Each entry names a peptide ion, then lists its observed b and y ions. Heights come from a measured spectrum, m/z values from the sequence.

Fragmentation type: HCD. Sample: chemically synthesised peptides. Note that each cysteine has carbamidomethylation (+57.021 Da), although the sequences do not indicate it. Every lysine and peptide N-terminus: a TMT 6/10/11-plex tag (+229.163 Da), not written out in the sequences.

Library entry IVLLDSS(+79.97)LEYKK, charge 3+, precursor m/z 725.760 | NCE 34
343.254=100 = b(1)
367.270=20 = y(2) 2+
376.276=89 = y(1)
442.323=56 = b(2)
448.802=58 = y(3) 2+
513.323=36 = y(4) 2+
555.407=47 = b(3)
569.865=70 = y(5) 2+
668.491=21 = b(4)
783.518=80 = b(5)
870.550=9 = b(6)
896.597=9 = y(3)

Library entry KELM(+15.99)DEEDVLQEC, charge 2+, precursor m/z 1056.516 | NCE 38
179.048=33 = y(1)
308.091=7 = y(2)
436.150=2 = y(3)
587.428=10 = b(1)
610.833=3 = b(6) 2+
675.355=7 = b(7) 2+
716.471=12 = b(2)
732.868=100 = b(8) 2+
782.402=15 = b(9) 2+
829.555=7 = b(3)
838.945=5 = b(10) 2+
1091.617=2 = b(5)
1464.729=5 = b(8)

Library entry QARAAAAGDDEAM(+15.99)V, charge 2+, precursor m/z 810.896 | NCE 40
118.086=1 = y(1)
265.122=10 = y(2)
336.159=1 = y(3)
358.229=5 = b(1)
429.266=3 = b(2)
435.261=4 = b(7) 2+
463.772=3 = b(8) 2+
521.286=38 = b(9) 2+
578.799=100 = b(10) 2+
585.367=3 = b(3)
643.320=69 = b(11) 2+
678.839=32 = b(12) 2+
727.441=1 = b(5)
752.357=1 = b(13) 2+
798.478=2 = b(6)
869.515=3 = b(7)
926.537=2 = b(8)
1041.564=9 = b(9)
1156.591=19 = b(10)
1285.633=11 = b(11)
1356.671=3 = b(12)

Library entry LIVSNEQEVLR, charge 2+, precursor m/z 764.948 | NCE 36
175.119=52 = y(1)
288.203=7 = y(2)
343.254=100 = b(1)
387.271=23 = y(3)
456.338=65 = b(2)
516.314=5 = y(4)
555.407=48 = b(3)
642.439=16 = b(4)
644.373=31 = y(5)
773.415=7 = y(6)
885.524=32 = b(6)
887.458=11 = y(7)
974.490=48 = y(8)
1013.583=13 = b(7)
1073.559=61 = y(9)
1142.625=35 = b(8)
1186.643=77 = y(10)
1241.694=16 = b(9)
1354.778=12 = b(10)

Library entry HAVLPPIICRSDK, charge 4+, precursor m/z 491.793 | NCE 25
219.637=3 = b(2) 2+
269.171=16 = b(3) 2+
325.713=17 = b(4) 2+
367.229=3 = b(1)
374.239=4 = b(5) 2+
376.276=2 = y(1)
406.567=7 = y(8) 3+
438.266=12 = b(2)
438.918=100 = y(9) 3+
447.737=1 = y(5) 2+
476.613=3 = y(10) 3+
491.303=33 = y(2)
504.279=4 = y(6) 2+
537.335=38 = b(3)
560.821=5 = y(7) 2+
609.347=68 = y(8) 2+
650.419=44 = b(4)
657.874=88 = y(9) 2+
714.416=7 = y(10) 2+

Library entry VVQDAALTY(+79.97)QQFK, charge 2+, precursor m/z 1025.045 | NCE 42
329.239=100 = b(1)
376.276=45 = y(1)
428.307=42 = b(2)
523.344=30 = y(2)
556.366=18 = b(3)
651.403=13 = y(3)
671.393=64 = b(4)
742.430=28 = b(5)
779.461=9 = y(4)
813.467=29 = b(6)
926.551=11 = b(7)
1022.491=3 = y(5)
1027.599=5 = b(8)
1123.539=4 = y(6)
1236.623=2 = y(7)
1307.660=2 = y(8)
1378.697=2 = y(9)

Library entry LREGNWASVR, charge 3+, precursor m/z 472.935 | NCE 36
175.119=100 = y(1)
250.181=17 = b(2) 2+
274.187=10 = y(2)
309.672=2 = y(5) 2+
314.703=6 = b(3) 2+
343.213=5 = b(4) 2+
343.254=10 = b(1)
361.219=55 = y(3)
400.235=17 = b(5) 2+
432.257=68 = y(4)
493.274=24 = b(6) 2+
528.793=38 = b(7) 2+
537.776=4 = y(9) 2+
572.309=54 = b(8) 2+
618.336=22 = y(5)
621.843=15 = b(9) 2+
685.419=3 = b(4)
732.379=4 = y(6)
789.400=10 = y(7)
799.462=4 = b(5)
918.443=8 = y(8)
985.542=2 = b(6)
1056.579=2 = b(7)
1143.611=5 = b(8)

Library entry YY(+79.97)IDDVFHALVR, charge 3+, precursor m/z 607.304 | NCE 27
175.119=31 = y(1)
274.187=9 = y(2)
298.187=92 = y(5) 2+
371.722=66 = y(6) 2+
387.271=22 = y(3)
393.234=7 = b(1)
421.256=53 = y(7) 2+
458.309=94 = y(4)
478.769=49 = y(8) 2+
595.367=100 = y(5)
636.263=14 = b(2)
681.802=27 = b(8) 2+
717.321=19 = b(9) 2+
742.436=67 = y(6)
749.347=13 = b(3)
773.863=11 = b(10) 2+
823.397=7 = b(11) 2+
864.374=42 = b(4)
979.401=89 = b(5)
1078.470=53 = b(6)
1225.538=26 = b(7)

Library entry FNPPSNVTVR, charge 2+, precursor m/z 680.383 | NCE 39
175.119=62 = y(1)
274.187=8 = y(2)
375.235=7 = y(3)
377.239=63 = b(1)
386.719=3 = y(7) 2+
435.246=7 = y(8) 2+
474.303=4 = y(4)
491.282=100 = b(2)
588.334=12 = b(3)
675.378=5 = y(6)
772.419=25 = b(5)
869.484=62 = y(8)
886.462=23 = b(6)
983.527=25 = y(9)
985.530=12 = b(7)
1086.578=5 = b(8)

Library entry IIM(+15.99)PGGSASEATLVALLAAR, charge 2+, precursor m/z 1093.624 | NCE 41
175.119=21 = y(1)
246.156=3 = y(2)
317.193=5 = y(3)
343.254=100 = b(1)
430.277=6 = y(4)
456.338=62 = b(2)
543.361=4 = y(5)
603.374=14 = b(3)
614.398=7 = y(6)
713.467=5 = y(7)
757.448=1 = b(5)
814.469=2 = b(6)
826.551=6 = y(8)
901.501=2 = b(7)
927.599=4 = y(9)
972.539=3 = b(8)
998.636=14 = y(10)
1059.571=1 = b(9)
1127.678=4 = y(11)
1214.710=5 = y(12)
1285.747=6 = y(13)
1360.698=1 = b(12)
1372.779=2 = y(14)
1429.801=2 = y(15)
1486.822=3 = y(16)
1583.875=16 = y(17)

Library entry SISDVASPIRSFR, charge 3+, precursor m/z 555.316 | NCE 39
175.119=26 = y(1)
317.202=12 = b(1)
322.187=4 = y(2)
388.232=6 = y(6) 2+
409.219=9 = y(3)
430.286=11 = b(2)
431.748=4 = y(7) 2+
467.267=3 = y(8) 2+
516.801=35 = y(9) 2+
565.320=2 = y(4)
574.315=2 = y(10) 2+
617.831=4 = y(11) 2+
628.364=2 = b(10) 2+
632.345=100 = b(4)
674.373=4 = y(12) 2+
731.414=25 = b(5)
745.414=4 = b(12) 2+
775.457=4 = y(6)
802.451=13 = b(6)
862.489=3 = y(7)
889.483=4 = b(7)
933.526=3 = y(8)
1032.595=2 = y(9)
1234.654=2 = y(11)

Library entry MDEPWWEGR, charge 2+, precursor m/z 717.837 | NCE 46
175.119=36 = y(1)
232.140=55 = y(2)
361.211=18 = b(1)
367.174=2 = y(5) 2+
476.238=100 = b(2)
547.262=8 = y(4)
605.280=56 = b(3)
702.333=18 = b(4)
733.342=5 = y(5)
830.394=29 = y(6)
888.412=8 = b(5)
959.437=7 = y(7)
1074.464=3 = y(8)

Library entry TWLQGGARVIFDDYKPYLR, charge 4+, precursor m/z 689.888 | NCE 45
175.119=100 = y(1)
288.203=9 = y(2)
331.218=53 = b(1)
451.266=5 = y(3)
453.292=4 = y(5) 2+
517.297=61 = b(2)
534.824=50 = y(6) 2+
548.319=48 = y(4)
550.314=20 = b(8) 2+
592.337=18 = y(7) 2+
599.848=6 = b(9) 2+
630.381=37 = b(3)
649.851=3 = y(8) 2+
656.390=5 = b(10) 2+
723.385=13 = y(9) 2+
729.925=3 = b(11) 2+
737.077=6 = b(15) 3+
747.418=2 = y(17) 3+
758.440=23 = b(4)
769.428=3 = b(16) 3+
779.927=7 = y(10) 2+
787.438=19 = b(12) 2+
809.444=7 = y(18) 3+
815.461=11 = b(5)
829.461=4 = y(11) 2+
844.952=35 = b(13) 2+
861.477=2 = b(18) 3+
872.483=14 = b(6)
905.577=4 = y(5)
926.483=10 = b(14) 2+
943.520=11 = b(7)
1000.052=3 = y(15) 2+
1064.081=4 = y(16) 2+
1068.640=13 = y(6)
1120.623=3 = y(17) 2+
1183.667=11 = y(7)
1213.663=5 = y(18) 2+
1298.694=5 = y(8)
1445.763=7 = y(9)
1688.896=3 = b(13)

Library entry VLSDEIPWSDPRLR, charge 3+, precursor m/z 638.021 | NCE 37
175.119=9 = y(1)
271.182=100 = y(4) 2+
288.203=2 = y(2)
329.239=7 = b(1)
442.323=4 = b(2)
513.778=15 = y(8) 2+
529.355=3 = b(3)
541.357=24 = y(4)
570.320=3 = y(9) 2+
634.841=3 = y(10) 2+
644.382=21 = b(4)
743.416=2 = y(6)
773.424=34 = b(5)
792.412=1 = y(13) 2+
886.508=12 = b(6)
929.495=2 = y(7)
1026.548=5 = y(8)
1371.699=2 = b(10)